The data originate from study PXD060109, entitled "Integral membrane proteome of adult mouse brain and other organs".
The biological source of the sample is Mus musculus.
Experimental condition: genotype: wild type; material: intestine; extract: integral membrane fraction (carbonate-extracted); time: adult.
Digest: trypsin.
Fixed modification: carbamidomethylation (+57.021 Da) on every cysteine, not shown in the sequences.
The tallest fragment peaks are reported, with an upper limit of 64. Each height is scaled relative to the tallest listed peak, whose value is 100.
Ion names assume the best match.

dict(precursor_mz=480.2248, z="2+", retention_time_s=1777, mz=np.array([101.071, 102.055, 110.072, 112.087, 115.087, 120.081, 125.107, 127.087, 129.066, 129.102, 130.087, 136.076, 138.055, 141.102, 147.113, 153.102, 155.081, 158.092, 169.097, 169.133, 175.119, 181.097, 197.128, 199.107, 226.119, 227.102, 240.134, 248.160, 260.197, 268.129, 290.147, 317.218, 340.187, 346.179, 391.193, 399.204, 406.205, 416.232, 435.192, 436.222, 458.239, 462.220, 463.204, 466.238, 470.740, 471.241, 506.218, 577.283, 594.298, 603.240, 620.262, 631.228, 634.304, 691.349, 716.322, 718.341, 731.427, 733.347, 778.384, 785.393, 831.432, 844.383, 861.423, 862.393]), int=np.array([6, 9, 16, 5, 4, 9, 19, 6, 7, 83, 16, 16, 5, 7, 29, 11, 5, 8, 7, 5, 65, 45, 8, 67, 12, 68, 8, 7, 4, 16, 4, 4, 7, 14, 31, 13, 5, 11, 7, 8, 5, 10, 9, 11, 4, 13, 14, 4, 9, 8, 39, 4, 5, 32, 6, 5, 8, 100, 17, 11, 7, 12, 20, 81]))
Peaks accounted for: y1 (175.119), y2 (290.147), y3 (391.193), y4 (506.218), y5 (620.262), y6 (733.347), y7 (862.393), b2 (227.102), b3 (340.187), y1-NH3 (158.092), y5-NH3 (603.240), y6-NH3 (716.322), y7-H2O (844.383), b4-H2O (436.222), a2 (199.107), imm E (102.055), imm R-NH3 (112.087)
Sequences that fit:
1. PELNDTDR - 99%
Modified residues: none
Share of listed intensity explained: 48%
Bond coverage: 7 of 7
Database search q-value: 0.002
Neutral mass: 958.435 Da
Cleavage: one end was not made by the enzyme
Order taken from the database: none